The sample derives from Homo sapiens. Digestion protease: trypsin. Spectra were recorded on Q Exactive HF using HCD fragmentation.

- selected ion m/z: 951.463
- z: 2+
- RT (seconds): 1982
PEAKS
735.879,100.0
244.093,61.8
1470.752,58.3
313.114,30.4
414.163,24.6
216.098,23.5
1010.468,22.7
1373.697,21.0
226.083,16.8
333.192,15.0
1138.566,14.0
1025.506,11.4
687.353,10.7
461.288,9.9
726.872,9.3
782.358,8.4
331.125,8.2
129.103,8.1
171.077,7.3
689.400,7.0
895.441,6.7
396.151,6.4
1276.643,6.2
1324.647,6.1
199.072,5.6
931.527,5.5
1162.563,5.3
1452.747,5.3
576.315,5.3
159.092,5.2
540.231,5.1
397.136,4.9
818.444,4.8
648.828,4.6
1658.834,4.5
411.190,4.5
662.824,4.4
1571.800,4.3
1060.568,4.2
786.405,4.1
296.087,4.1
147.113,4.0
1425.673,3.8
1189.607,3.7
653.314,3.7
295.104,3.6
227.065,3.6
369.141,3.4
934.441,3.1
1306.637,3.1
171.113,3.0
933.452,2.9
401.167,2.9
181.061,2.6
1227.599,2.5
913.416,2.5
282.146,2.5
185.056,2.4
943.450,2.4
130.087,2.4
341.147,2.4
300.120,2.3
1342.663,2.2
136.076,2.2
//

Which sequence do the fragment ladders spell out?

Taking the precursor at m/z 951.463 with its charge of 2+, we get a neutral mass of 1900.911 Da.

From the C-terminus, the y series, with water plus one proton (19.018) as its origin:
y1 147.113: +128.095 = K
y2 333.192: +186.079 = W
y3 461.288: +128.096 = K
y4 576.315: +115.027 = D
y5 689.400: +113.085 = L/I
y6 818.444: +129.044 = E
y7 931.527: +113.083 = L/I
y8 1060.568: +129.041 = E
y9 1189.607: +129.039 = E
y10 1276.643: +87.036 = S
y11 1373.697: +97.054 = P
y12 1470.752: +97.055 = P
y13 1571.800: +101.048 = T
y14 1658.834: +87.034 = S
MH+ - last y ion: 243.08 = tentatively D + Q, or E + N, or G + W, order unknown

We read the b series from the N-terminus, starting from a proton (1.007):
b2 244.093: +243.086 = tentatively D + Q, or E + N, or G + W, order unknown
b3 331.125: +87.032 = S

Together the steps give <gap 243.086>STPPSEELELDKWK, with each open stretch written as its mass. L = Leu or Ile.

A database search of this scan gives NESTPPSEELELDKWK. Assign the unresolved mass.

NE weighs 243.086, for the gap of 243.086.
The peptide's calculated mass is 1900.905 Da.

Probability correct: 0.99
Interpreted peaks: y12²⁺ 735.879 | b2 244.093 | y12 1470.752 | b3-H2O 313.114 | b4-H2O 414.163 | a2 216.098 | y11 1373.697 | b2-H2O 226.083 | y2 333.192 | y11²⁺ 687.353 | y3 461.288 | y12-H2O²⁺ 726.872 | b3 331.125 | y1-H2O 129.103 | y5 689.400 | y10 1276.643 | y7 931.527 | y12-H2O 1452.747 | y4 576.315 | imm W 159.092 | internal-PPSEE 540.231 | y6 818.444 | y14 1658.834 | internal-PPSE 411.190 | y13 1571.800 | y8 1060.568 | y13²⁺ 786.405 | y1 147.113 | y9 1189.607 | internal-PPSEEL 653.314 | b2-NH3 227.065 | internal-PPS 282.146 | y1-NH3 130.087